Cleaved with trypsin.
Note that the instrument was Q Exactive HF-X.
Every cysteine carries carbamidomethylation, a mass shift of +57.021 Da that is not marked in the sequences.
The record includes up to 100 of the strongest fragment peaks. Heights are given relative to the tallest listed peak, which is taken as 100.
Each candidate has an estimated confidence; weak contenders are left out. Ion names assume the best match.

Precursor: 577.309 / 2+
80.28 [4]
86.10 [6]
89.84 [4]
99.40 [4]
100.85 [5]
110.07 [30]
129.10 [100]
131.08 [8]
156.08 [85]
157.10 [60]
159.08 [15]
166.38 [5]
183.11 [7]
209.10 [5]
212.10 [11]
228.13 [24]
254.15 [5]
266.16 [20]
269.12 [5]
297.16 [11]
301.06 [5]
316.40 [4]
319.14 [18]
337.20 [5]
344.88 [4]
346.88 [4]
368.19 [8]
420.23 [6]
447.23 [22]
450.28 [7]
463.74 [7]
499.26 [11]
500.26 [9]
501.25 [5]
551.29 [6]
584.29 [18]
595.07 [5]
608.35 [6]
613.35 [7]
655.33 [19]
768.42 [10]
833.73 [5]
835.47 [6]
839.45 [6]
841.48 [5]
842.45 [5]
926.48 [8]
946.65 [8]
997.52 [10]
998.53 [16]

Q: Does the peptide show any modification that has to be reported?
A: No, none to report.

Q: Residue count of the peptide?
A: The peptide is 11 residues long.

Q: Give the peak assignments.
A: {"86.10": "Imm-L/I", "110.07": "Imm-H", "129.10": "a2", "131.08": "int(AS-CO)", "156.08": "y1", "157.10": "b2", "159.08": "int(AS)", "209.10": "int(AH)", "228.13": "b3", "266.16": "int(HK)", "297.16": "b4-H2O", "319.14": "y2", "337.20": "int(AHK)", "368.19": "b5-H2O", "420.23": "y7²⁺", "447.23": "y3", "450.28": "int(LAHK)", "463.74": "y8²⁺", "499.26": "y9²⁺", "500.26": "int(AHKY)", "584.29": "y4", "655.33": "y5", "768.42": "y6", "839.45": "y7", "926.48": "y8", "997.52": "y9"}

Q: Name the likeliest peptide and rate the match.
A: GVASALAHKYH
Match probability: 99%